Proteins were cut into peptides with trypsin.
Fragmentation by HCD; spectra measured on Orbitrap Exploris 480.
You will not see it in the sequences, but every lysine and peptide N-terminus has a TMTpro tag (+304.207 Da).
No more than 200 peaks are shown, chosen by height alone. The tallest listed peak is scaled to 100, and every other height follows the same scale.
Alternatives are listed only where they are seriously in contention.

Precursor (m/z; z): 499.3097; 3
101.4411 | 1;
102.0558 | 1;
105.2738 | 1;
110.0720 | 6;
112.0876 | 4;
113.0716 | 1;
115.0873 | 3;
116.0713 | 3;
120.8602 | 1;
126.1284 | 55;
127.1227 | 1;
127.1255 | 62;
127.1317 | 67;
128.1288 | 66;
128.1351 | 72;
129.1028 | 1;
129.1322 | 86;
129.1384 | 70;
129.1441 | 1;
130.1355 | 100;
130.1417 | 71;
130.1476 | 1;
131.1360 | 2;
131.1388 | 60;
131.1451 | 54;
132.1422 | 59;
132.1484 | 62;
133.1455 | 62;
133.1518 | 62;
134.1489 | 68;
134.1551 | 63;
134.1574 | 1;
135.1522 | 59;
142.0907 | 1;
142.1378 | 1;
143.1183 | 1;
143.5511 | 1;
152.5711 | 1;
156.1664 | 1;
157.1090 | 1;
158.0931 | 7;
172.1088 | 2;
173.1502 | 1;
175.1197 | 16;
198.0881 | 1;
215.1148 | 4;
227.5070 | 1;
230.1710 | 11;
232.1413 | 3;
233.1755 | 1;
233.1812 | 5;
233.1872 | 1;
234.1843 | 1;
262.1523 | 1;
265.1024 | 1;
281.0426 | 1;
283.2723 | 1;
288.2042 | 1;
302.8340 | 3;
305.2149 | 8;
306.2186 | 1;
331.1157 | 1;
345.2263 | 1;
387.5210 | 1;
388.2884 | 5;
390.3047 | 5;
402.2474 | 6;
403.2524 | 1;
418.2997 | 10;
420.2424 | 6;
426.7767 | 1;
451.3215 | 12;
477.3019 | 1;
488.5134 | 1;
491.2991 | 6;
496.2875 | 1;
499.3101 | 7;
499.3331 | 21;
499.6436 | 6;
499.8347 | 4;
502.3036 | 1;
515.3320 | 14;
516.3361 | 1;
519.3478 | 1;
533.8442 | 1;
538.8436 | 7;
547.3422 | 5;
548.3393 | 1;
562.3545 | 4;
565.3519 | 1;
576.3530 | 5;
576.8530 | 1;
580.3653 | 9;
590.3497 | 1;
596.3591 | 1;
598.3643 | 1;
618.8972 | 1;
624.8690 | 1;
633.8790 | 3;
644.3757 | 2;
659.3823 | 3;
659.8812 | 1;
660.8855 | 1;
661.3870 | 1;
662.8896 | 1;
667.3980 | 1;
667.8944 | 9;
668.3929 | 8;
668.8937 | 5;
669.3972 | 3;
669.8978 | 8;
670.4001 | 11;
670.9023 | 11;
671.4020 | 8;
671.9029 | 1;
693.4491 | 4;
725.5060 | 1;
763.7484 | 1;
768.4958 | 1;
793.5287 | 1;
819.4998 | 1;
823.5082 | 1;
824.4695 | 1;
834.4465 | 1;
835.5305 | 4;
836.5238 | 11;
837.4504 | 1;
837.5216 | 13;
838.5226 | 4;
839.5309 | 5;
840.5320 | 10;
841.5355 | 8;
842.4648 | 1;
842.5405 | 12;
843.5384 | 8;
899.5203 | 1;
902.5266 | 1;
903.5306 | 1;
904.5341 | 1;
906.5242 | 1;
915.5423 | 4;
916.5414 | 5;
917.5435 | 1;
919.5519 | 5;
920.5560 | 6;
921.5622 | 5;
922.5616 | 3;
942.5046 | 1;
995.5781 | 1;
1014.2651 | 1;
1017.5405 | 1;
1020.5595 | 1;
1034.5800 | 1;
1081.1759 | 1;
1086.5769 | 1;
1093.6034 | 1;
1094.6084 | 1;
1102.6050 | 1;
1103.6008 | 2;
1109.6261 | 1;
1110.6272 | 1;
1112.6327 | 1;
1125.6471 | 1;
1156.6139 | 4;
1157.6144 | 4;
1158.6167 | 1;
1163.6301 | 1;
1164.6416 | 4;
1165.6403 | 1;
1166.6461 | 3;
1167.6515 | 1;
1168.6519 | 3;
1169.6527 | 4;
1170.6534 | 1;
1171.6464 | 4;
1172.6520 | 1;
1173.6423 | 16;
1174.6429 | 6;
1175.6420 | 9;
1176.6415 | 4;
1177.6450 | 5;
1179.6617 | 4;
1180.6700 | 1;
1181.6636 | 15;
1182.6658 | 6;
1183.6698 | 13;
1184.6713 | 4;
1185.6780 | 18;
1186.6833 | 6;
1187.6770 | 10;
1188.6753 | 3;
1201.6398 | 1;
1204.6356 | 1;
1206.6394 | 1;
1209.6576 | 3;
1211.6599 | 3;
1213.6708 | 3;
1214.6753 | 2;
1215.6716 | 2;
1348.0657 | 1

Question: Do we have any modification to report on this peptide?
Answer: Nope.

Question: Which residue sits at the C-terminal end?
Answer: R (arginine).

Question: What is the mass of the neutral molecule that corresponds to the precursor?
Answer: In daltons, 1494.907, from (m/z − 1.00728) × 3.

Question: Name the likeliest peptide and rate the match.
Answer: DKELGLGR
Match probability: 0.99
Runners-up: none

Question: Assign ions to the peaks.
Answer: 102.0558: immonium E, 112.0876: immonium R-NH3, 126.1284: tag reporter, 127.1227: tag reporter, 127.1255: tag reporter, 127.1317: tag reporter, 128.1288: tag reporter, 128.1351: tag reporter, 129.1322: tag reporter, 129.1384: tag reporter, 129.1441: tag reporter, 130.1355: tag reporter, 130.1417: tag reporter, 130.1476: tag reporter, 131.1360: tag reporter, 131.1388: tag reporter, 131.1451: tag reporter, 132.1422: tag reporter, 132.1484: tag reporter, 133.1455: tag reporter, 133.1518: tag reporter, 134.1489: tag reporter, 134.1551: tag reporter, 134.1574: tag reporter, 135.1522: tag reporter, 157.1090: y1-H2O, 158.0931: y1-NH3, 175.1197: y1, 215.1148: y2-NH3, 232.1413: y2, 305.2149: intact tag, 306.2186: intact tag iso1, 345.2263: y3, 402.2474: y4, 403.2524: y4 iso1, 420.2424: b1, 426.7767: b2(2+), 491.2991: b3(2+), 499.3101: precursor(3+), 499.6436: precursor(3+) iso1, 515.3320: y5, 516.3361: y5 iso1, 538.8436: y7(2+), 576.3530: b5(2+), 576.8530: b5(2+) iso1, 644.3757: y6

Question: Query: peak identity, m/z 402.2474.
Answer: At m/z 402.2474: y4, corresponding to the last 4 residues (GLGR), charge 1+.